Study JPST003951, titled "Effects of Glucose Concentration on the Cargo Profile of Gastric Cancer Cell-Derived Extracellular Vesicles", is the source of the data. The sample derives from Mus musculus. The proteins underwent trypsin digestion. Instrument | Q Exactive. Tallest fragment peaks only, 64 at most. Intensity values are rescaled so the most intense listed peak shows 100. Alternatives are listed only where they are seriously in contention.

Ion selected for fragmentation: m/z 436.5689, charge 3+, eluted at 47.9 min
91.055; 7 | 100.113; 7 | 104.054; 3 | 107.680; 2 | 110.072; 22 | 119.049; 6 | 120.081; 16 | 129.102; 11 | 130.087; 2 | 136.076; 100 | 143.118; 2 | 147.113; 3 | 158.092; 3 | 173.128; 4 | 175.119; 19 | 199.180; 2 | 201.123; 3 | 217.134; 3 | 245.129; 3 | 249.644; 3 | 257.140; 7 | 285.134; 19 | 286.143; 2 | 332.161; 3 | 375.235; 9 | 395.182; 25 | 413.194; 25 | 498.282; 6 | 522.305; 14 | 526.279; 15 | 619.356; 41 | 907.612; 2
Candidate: HFQIYPFSLR
Reliability: 0.99
Modifications: none
Calculated monoisotopic mass: 1306.6822 Da
Precursor error: +2.0 ppm
Bonds covered: 7 of 9
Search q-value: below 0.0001
From protein: Ethanolaminephosphotransferase 1 (Selenoi, Q80TA1)
Protein positions: 373-382
Species: Mus musculus
Stretches of unproven order: H1-F2, S8-L9
Peak assignments:
imm. H 110.072
imm. F 120.081
imm. Y 136.076
y1-NH3+ 158.092
internal SL-CO 173.128
y1+ 175.119
internal SL 201.123
internal PF-CO 217.134
internal PF 245.129
a2+ 257.140
b2+ 285.134
internal PFS 332.161
y3+ 375.235
b3-H2O+ 395.182
b3+ 413.194
a4+ 498.282
y4+ 522.305
b4+ 526.279
y5+ 619.356